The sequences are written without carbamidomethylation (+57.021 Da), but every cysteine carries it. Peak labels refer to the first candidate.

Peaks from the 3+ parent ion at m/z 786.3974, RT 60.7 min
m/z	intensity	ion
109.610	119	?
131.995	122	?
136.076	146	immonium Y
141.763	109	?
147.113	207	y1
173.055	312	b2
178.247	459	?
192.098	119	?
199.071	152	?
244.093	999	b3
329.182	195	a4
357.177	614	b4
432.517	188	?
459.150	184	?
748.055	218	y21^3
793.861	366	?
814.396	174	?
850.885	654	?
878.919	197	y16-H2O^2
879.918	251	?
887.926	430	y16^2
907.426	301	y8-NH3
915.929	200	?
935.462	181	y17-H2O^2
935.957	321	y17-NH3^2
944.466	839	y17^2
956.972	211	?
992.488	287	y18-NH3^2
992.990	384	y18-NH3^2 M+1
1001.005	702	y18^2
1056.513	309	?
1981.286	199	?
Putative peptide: DGAIIIGVFNQAAYDNLVAQVK plus a calcium ion in place of two protons (+37.947 Da), site not determined
ID confidence: 40%
Precursor neutral mass: 2356.170 Da

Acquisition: Material from Prevotella intermedia ATCC 25611 = DSM 20706 was analysed. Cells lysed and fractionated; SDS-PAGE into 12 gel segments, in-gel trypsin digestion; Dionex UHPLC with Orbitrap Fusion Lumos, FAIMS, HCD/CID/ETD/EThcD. Sample conditions: strain: ATCC 25611. Peptides were produced with trypsin as the protease. Instrument: Orbitrap Fusion Lumos.